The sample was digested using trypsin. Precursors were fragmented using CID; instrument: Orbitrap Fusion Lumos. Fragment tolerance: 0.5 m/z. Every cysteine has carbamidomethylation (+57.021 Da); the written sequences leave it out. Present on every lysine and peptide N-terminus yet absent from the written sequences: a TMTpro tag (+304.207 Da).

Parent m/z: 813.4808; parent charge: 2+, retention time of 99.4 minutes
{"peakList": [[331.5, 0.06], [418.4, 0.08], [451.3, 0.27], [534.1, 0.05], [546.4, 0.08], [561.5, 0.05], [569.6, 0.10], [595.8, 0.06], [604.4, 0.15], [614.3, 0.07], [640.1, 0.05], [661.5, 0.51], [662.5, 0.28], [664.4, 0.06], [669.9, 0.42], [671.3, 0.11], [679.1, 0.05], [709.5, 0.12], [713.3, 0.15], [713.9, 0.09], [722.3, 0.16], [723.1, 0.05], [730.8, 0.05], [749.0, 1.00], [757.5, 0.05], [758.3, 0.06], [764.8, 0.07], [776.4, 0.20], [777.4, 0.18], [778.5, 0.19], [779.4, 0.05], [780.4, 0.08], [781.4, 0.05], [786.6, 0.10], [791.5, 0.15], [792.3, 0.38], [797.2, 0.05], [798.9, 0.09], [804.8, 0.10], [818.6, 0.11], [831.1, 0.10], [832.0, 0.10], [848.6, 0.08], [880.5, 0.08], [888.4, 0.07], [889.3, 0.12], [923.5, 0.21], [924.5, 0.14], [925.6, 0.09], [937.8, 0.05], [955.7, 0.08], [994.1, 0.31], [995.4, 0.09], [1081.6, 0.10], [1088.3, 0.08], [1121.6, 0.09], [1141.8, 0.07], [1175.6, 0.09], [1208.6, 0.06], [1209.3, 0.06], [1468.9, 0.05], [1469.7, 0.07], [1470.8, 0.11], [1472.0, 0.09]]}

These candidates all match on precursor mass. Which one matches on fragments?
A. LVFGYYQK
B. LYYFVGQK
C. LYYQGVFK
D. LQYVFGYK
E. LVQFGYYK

Answer: D
Match counts for b and y ions: 6 for A, 5 for B, 5 for C, 11 for D and 8 for E.

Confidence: almost certain
Fragment annotation: 451.3 = y1; 614.3 = y2; 671.3 = y3; 818.6 = y4; 1208.6 = y7; 418.4 = b1; 546.4 = b2; 709.5 = b3; 955.7 = b5; 1175.6 = b7; 791.5 = b4-NH3; 937.8 = b5-H2O; 804.8 = p-H2O++